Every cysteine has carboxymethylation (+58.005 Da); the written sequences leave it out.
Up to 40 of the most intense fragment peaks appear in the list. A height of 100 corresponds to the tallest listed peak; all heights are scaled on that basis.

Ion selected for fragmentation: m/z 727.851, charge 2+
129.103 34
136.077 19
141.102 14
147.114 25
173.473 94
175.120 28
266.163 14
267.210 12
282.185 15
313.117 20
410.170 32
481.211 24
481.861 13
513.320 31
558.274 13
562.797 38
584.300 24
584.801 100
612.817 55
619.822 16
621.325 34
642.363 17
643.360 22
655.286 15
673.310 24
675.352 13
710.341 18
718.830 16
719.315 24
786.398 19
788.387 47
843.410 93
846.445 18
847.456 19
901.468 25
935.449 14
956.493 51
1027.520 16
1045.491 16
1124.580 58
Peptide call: ESNPALGIDCLHK
Estimated probability: 0.99
Alternative assignments: none found
Modifications: only the fixed ones; Monoisotopic mass: 1453.6871 Da; Matched intensity: 43%; Protein: T-complex protein 1 subunit epsilon (Cct5, P80316); Protein positions: 484-496; Precursor neutral mass: 1453.687 Da
Peak assignments:
m/z 129.103: y(1)-H2O
m/z 147.114: y(1)
m/z 266.163: y(2)-H2O
m/z 282.185: int(PAL)
m/z 313.117: b(3)-H2O
m/z 410.170: b(4)-H2O
m/z 481.211: b(5)-H2O
m/z 558.274: y(4)
m/z 562.797: y(10)²⁺
m/z 619.822: y(11)²⁺
m/z 655.286: y(5)-H2O
m/z 673.310: y(5)
m/z 786.398: y(6)
m/z 843.410: y(7)
m/z 956.493: y(8)
m/z 1027.520: y(9)
m/z 1124.580: y(10)

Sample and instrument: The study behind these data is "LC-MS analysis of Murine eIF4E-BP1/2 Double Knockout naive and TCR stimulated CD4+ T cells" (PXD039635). Sample organism: Mus musculus. Experimental condition: material: CD4+ T cells. Digestion of the proteins employed trypsin. Data were collected on Orbitrap Fusion.